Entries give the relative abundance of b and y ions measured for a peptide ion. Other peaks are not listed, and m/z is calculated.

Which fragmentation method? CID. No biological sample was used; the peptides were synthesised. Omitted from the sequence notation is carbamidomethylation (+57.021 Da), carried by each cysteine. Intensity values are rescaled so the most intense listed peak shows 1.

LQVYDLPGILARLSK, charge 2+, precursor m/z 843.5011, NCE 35
242.15 (0.04)(b2) 341.22 (0.07)(b3) 347.23 (0.02)(y3) 477.81 (0.03)(y9++) 503.33 (0.03)(y4)
504.28 (0.02)(b4) 534.35 (0.05)(y10++) 574.37 (0.08)(y5) 591.86 (0.03)(y11++) 619.31 (0.13)(b5)
670.39 (0.03)(b12++) 673.40 (0.08)(y12++) 687.45 (0.21)(y6) 722.93 (0.26)(y13++) 726.93 (0.02)(b13++)
732.39 (0.08)(b6) 770.45 (0.02)(b14++) 786.96 (0.03)(y14++) 800.54 (0.04)(y7) 829.45 (0.01)(b7)
857.56 (0.05)(y8) 886.47 (0.02)(b8) 954.61 (1.00)(y9) 999.55 (0.05)(b9) 1067.69 (0.43)(y10)
1112.64 (0.04)(b10) 1182.72 (0.18)(y11) 1183.67 (0.07)(b11) 1339.77 (0.03)(b12) 1345.78 (0.15)(y12)
1444.85 (0.12)(y13) 1452.86 (0.03)(b13) 1539.89 (0.03)(b14)

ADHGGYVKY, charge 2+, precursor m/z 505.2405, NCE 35
182.08 (0.10)(y1) 187.07 (0.05)(b2) 310.18 (0.33)(y2) 324.13 (0.10)(b3) 381.15 (0.04)(b4)
409.24 (0.04)(y3) 412.21 (0.86)(y7++) 414.70 (0.18)(b8++) 438.17 (0.04)(b5) 469.72 (0.09)(y8++)
572.31 (0.02)(y4) 601.24 (0.13)(b6) 629.33 (0.07)(y5) 686.35 (0.22)(y6) 700.30 (1.00)(b7)
823.41 (0.03)(y7) 828.40 (0.19)(b8)

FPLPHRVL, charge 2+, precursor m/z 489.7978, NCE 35
245.13 (0.59)(b2) 262.67 (0.08)(y4++) 311.20 (0.12)(y5++) 358.21 (0.20)(b3) 367.74 (0.21)(y6++)
374.72 (0.13)(b6++) 387.27 (0.04)(y3) 416.26 (0.20)(y7++) 424.25 (1.00)(b7++) 455.27 (0.03)(b4)
524.33 (0.04)(y4) 592.32 (0.02)(b5) 621.38 (0.72)(y5) 734.47 (0.51)(y6) 831.52 (0.11)(y7)
847.49 (0.63)(b7)

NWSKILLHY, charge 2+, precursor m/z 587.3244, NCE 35
182.08 (0.03)(y1) 273.16 (0.48)(y4++) 301.13 (0.46)(b2) 319.14 (0.36)(y2) 329.70 (0.01)(y5++)
388.16 (0.09)(b3) 428.26 (0.03)(b7++) 432.22 (0.20)(y3) 437.26 (0.05)(y7++) 496.79 (0.68)(b8++)
516.26 (0.05)(b4) 530.30 (0.33)(y8++) 545.31 (0.26)(y4) 629.34 (0.09)(b5) 658.39 (0.36)(y5)
742.42 (0.17)(b6) 786.49 (0.24)(y6) 855.51 (0.45)(b7) 873.52 (1.00)(y7) 992.57 (0.06)(b8)

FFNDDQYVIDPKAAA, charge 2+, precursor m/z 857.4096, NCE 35
295.14 (0.02)(b2) 360.22 (0.04)(y4) 409.19 (0.02)(b3) 457.28 (1.00)(y5) 524.21 (0.04)(b4)
538.29 (0.04)(y10++) 572.30 (0.53)(y6) 595.81 (0.02)(y11++) 639.24 (0.11)(b5) 653.32 (0.05)(y12++)
685.39 (0.30)(y7) 710.34 (0.09)(y13++) 741.85 (0.07)(b12++) 767.30 (0.16)(b6) 777.37 (0.38)(b13++)
783.88 (0.08)(y14++) 784.46 (0.28)(y8) 812.89 (0.74)(b14++) 930.36 (0.12)(b7) 947.52 (0.12)(y9)
1029.43 (0.28)(b8) 1075.58 (0.09)(y10) 1142.52 (0.53)(b9) 1190.61 (0.07)(y11) 1257.54 (0.57)(b10)
1305.63 (0.05)(y12) 1354.59 (0.02)(b11) 1419.68 (0.06)(y13) 1553.73 (0.01)(b13)

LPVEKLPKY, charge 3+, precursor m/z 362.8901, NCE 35
182.08 (0.01)(y1) 211.14 (0.02)(b2) 260.66 (0.04)(y4++) 340.72 (0.05)(b6++) 407.23 (0.09)(y3)
439.26 (0.12)(b4) 453.29 (0.02)(b8++) 487.29 (1.00)(y8++) 520.31 (0.01)(y4) 567.35 (0.04)(b5)

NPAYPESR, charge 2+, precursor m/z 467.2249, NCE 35
212.10 (0.36)(b2) 283.14 (0.25)(b3) 326.16 (0.18)(y5++) 361.68 (0.29)(y6++) 410.20 (0.22)(y7++)
651.31 (1.00)(y5) 722.35 (0.09)(y6)

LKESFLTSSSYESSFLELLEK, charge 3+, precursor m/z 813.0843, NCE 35
242.19 (0.02)(b2) 251.67 (0.01)(y4++) 276.16 (0.08)(y2) 303.17 (0.01)(b5++) 359.71 (0.02)(b6++)
371.23 (0.04)(b3) 389.24 (0.19)(y3) 446.26 (0.05)(y7++) 453.75 (0.01)(b8++) 458.26 (0.04)(b4)
489.78 (0.01)(y8++) 497.27 (0.01)(b9++) 502.32 (0.32)(y4) 533.29 (0.02)(y9++) 540.78 (0.03)(b10++)
597.82 (0.03)(y10++) 605.33 (0.31)(b5) 622.31 (0.10)(b11++) 631.37 (0.63)(y5) 679.35 (0.18)(y11++)
686.84 (0.40)(b12++) 718.41 (0.34)(b6) 722.86 (0.19)(y12++) 730.35 (0.29)(b13++) 744.45 (1.00)(y6)
766.38 (0.10)(y13++) 773.87 (0.19)(b14++) 819.46 (0.13)(b7) 847.40 (0.26)(b15++) 860.42 (0.30)(y15++)
891.52 (0.77)(y7) 903.94 (0.27)(b16++) 906.49 (0.13)(b8) 916.96 (0.22)(y16++) 968.46 (0.32)(b17++)
978.55 (0.61)(y8) 990.50 (0.07)(y17++) 993.53 (0.12)(b9) 1025.01 (0.17)(b18++) 1034.01 (0.07)(y18++)
1065.58 (0.96)(y9) 1080.56 (0.16)(b10) 1081.55 (0.44)(b19++) 1098.53 (0.15)(y19++) 1146.07 (0.13)(b20++)
1162.58 (0.04)(y20++) 1194.63 (0.36)(y10) 1243.62 (0.11)(b11) 1357.69 (0.10)(y11) 1372.66 (0.05)(b12)
1444.72 (0.05)(y12) 1459.70 (0.02)(b13) 1531.75 (0.01)(y13)

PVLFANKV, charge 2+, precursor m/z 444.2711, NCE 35
197.13 (0.45)(b2) 246.18 (0.08)(y2) 310.21 (0.22)(b3) 360.22 (0.05)(y3) 385.73 (0.21)(b7++)
431.26 (0.13)(y4) 457.28 (0.08)(b4) 528.32 (0.07)(b5) 578.33 (0.36)(y5) 642.36 (0.07)(b6)
691.41 (1.00)(y6) 770.46 (0.11)(b7) 790.48 (0.07)(y7)

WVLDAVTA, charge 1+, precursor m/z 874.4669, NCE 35
286.15 (0.03)(b2) 399.24 (0.06)(b3) 476.24 (0.02)(y5) 514.27 (0.10)(b4) 585.30 (0.17)(b5)
589.32 (0.07)(y6) 684.37 (1.00)(b6) 688.39 (0.01)(y7) 785.42 (0.50)(b7)

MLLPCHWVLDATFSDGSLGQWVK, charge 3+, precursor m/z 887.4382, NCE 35
358.22 (0.02)(b3) 432.26 (0.14)(y3) 560.32 (0.11)(y4) 612.31 (0.06)(y11++) 617.34 (0.63)(y5)
633.31 (0.02)(b10++) 662.83 (0.08)(y12++) 668.83 (0.07)(b11++) 698.35 (0.02)(y13++) 719.35 (0.12)(b12++)
730.42 (0.18)(y6) 752.36 (0.04)(b6) 755.86 (0.02)(y14++) 792.89 (0.08)(b13++) 812.40 (0.01)(y15++)
817.46 (0.09)(y7) 836.40 (0.10)(b14++) 874.48 (0.23)(y8) 893.92 (0.04)(b15++) 922.43 (0.08)(b16++)
965.94 (0.17)(b17++) 989.51 (0.19)(y9) 1022.49 (0.47)(b18++) 1023.51 (0.12)(y18++) 1037.51 (0.04)(b8)
1051.00 (0.22)(b19++) 1076.54 (0.36)(y10) 1115.03 (0.44)(b20++) 1150.59 (0.08)(b9) 1152.05 (0.08)(y20++)
1208.59 (0.24)(y21++) 1223.61 (0.11)(y11) 1257.60 (1.00)(b22++) 1265.62 (0.04)(b10) 1324.65 (0.04)(y12)
1336.65 (0.05)(b11) 1437.70 (0.06)(b12) 1584.77 (0.02)(b13)

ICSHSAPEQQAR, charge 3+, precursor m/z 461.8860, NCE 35
175.12 (0.01)(y1) 246.16 (0.04)(y2) 251.64 (0.02)(y4++) 274.12 (0.04)(b2) 293.13 (0.03)(b5++)
328.64 (0.08)(b6++) 364.69 (1.00)(y6++) 374.21 (0.10)(y3) 400.21 (0.04)(y7++) 441.69 (0.11)(b8++)
443.72 (0.02)(y8++) 498.21 (0.03)(b4) 502.27 (0.18)(y4) 505.72 (0.07)(b9++) 512.25 (0.02)(y9++)
555.77 (0.15)(y10++) 569.75 (0.03)(b10++) 585.24 (0.02)(b5) 631.32 (0.06)(y5) 635.78 (0.34)(y11++)
656.28 (0.30)(b6) 728.37 (0.24)(y6) 799.41 (0.01)(y7) 882.38 (0.02)(b8) 886.44 (0.01)(y8)

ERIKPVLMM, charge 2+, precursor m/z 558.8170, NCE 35
264.17 (0.01)(b4++) 281.10 (0.34)(y2) 286.15 (0.07)(b2) 312.70 (0.04)(b5++) 362.23 (0.08)(b6++)
394.18 (0.09)(y3) 399.24 (0.06)(b3) 416.25 (0.03)(y7++) 418.77 (0.37)(b7++) 484.29 (1.00)(b8++)
493.25 (0.23)(y4) 494.30 (0.51)(y8++) 527.33 (0.68)(b4) 590.30 (0.18)(y5) 624.38 (0.02)(b5)
718.40 (0.03)(y6) 723.45 (0.36)(b6) 831.48 (0.04)(y7) 836.54 (0.73)(b7) 967.58 (0.14)(b8)